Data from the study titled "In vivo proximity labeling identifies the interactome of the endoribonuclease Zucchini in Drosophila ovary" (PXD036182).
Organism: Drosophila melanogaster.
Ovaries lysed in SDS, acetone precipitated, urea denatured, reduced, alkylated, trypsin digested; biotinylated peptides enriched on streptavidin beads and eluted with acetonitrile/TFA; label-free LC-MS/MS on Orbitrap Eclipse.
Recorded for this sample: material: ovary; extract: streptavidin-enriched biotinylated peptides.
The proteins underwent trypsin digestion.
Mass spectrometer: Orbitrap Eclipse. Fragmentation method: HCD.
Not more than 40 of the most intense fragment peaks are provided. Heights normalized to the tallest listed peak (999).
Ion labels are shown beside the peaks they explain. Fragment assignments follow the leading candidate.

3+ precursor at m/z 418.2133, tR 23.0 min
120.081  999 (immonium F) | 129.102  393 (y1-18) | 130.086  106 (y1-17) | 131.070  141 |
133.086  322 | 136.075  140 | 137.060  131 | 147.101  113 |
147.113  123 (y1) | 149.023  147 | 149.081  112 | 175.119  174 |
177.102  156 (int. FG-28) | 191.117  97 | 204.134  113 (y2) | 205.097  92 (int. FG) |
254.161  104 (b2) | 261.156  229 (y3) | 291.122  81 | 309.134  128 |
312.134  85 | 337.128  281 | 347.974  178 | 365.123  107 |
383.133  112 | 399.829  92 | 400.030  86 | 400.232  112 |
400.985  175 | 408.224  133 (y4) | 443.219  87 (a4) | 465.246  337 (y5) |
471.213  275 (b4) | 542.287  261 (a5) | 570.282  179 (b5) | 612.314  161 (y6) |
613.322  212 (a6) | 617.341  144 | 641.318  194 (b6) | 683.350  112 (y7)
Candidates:
1. RPC[+57.0215]GVAFGFGGK - 99%
Elemental formula: C56H85N17O14S; Precursor error: -0.2 ppm; Intensity explained: 59%; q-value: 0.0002; Protein match: Protein transport protein Sec31A (Sec31, A0A0B4LEZ1); Residues: 380-391; Organism: Drosophila melanogaster